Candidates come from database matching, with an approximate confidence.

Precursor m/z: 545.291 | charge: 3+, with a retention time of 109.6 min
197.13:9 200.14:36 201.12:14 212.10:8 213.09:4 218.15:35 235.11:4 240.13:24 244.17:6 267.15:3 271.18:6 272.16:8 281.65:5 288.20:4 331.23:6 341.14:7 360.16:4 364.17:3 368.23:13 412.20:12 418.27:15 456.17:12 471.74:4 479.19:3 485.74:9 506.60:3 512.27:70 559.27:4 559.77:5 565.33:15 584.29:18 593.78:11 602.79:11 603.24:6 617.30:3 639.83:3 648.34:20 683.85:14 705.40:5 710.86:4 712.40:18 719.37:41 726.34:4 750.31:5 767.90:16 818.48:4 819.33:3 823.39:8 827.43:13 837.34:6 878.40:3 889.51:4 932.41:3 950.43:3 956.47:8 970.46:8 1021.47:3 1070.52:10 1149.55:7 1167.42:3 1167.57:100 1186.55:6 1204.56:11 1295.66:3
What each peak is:
ion	m/z
y2 +AK	218.15
y3 +I	331.23
y4 +S	418.27
y5 +F	565.33
y6 +F	712.40
y7 +D	827.43
y8 +E	956.47
y9 +N	1070.52
y10 +P	1167.57
y10++	584.29
y11 +K	1295.66
y11++	648.34
y12++ +A	683.85
y13++ +A	719.37
y14++ +P	767.90
y14+++	512.27
b2 +VP	197.13
y2-H2O	200.14
y2-NH3	201.12
y10-H2O	1149.55
y11-NH3++	639.83
y13-NH3++	710.86
PN internal	212.10
FS internal	235.11
PAA internal	240.13
AAK internal	271.18
SIA internal	272.16
PNE internal	341.14
PAAK internal	368.23
PNED internal	456.17
PNEDF internal	603.24
PNEDFF internal	750.31
Match: VPAAKPNEDFFSIAK (99%)
Formula: C76H116N18O22; Calculated monoisotopic mass: 1632.8512 Da; Bond coverage: 13 of 14; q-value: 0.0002; Protein match: Carboxyl-terminal protease (ctpA-2, Q8KAA8); Position in protein: 41-55; Species: Chlorobaculum tepidum; Precursor neutral mass: 1632.851 Da; Peptide ends: one end was not made by the enzyme

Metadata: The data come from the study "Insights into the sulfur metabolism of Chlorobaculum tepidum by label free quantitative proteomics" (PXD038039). The sample was prepared from Chlorobaculum tepidum TLS. Cleavage enzyme: trypsin. Fragmented using HCD.